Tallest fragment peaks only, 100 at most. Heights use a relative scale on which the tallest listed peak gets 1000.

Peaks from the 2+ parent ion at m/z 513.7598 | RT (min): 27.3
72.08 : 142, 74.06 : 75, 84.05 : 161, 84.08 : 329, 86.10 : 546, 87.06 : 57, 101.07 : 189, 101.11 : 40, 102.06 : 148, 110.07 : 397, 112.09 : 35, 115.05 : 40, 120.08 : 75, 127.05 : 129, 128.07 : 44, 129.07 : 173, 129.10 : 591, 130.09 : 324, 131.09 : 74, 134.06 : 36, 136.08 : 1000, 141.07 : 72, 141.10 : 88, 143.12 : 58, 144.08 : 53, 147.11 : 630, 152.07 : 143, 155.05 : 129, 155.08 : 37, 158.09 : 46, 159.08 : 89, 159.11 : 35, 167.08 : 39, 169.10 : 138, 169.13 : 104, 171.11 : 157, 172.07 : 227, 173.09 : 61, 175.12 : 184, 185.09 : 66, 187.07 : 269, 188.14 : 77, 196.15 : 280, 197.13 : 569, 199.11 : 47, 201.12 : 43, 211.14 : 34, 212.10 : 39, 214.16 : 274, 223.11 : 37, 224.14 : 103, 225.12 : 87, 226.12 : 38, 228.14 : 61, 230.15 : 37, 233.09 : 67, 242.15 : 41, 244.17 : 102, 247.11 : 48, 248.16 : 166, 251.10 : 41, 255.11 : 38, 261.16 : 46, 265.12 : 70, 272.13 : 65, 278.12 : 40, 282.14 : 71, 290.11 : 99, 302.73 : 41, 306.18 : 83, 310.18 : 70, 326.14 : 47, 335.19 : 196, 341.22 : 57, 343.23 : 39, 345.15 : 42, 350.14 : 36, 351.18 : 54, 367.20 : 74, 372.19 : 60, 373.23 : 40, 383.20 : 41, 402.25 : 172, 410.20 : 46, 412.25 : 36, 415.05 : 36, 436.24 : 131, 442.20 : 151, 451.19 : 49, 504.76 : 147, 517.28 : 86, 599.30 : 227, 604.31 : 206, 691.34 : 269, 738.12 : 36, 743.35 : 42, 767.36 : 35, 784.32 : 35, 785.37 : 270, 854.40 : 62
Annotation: {"147.11": "y1", "248.16": "y2", "335.19": "y3", "436.24": "y4", "599.30": "y5", "785.37": "y7", "242.15": "b2", "129.10": "y1-H2O", "130.09": "y1-NH3", "230.15": "y2-H2O", "767.36": "y7-H2O", "224.14": "b2-H2O", "225.12": "b2-NH3", "282.14": "b3-NH3", "410.20": "b4-H2O", "101.07": "a1", "214.16": "a2", "504.76": "precursor-H2O++", "350.14": "internal GEY", "74.06": "imm T", "84.05": "imm E-H2O", "84.08": "imm K-NH3", "86.10": "imm L/I", "101.11": "imm K", "102.06": "imm E", "136.08": "imm Y"}
Suggested sequence: QIGEYTSTK
Match probability: 99%
Modified residues: none
Error: +2.1 ppm
Matched intensity: 46%
Backbone bonds with an ion: 6 of 8
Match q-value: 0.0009
Source protein: Myosin-1 (myo-1, P02567)
Residues whose order the peaks leave open: Q1-I2, G3-E4

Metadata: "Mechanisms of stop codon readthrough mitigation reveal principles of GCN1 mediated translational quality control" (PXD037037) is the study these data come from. Species in the dataset: Caenorhabditis elegans and Homo sapiens. The proteins were cleaved with trypsin. Precursors were fragmented using HCD; instrument: Q Exactive HF.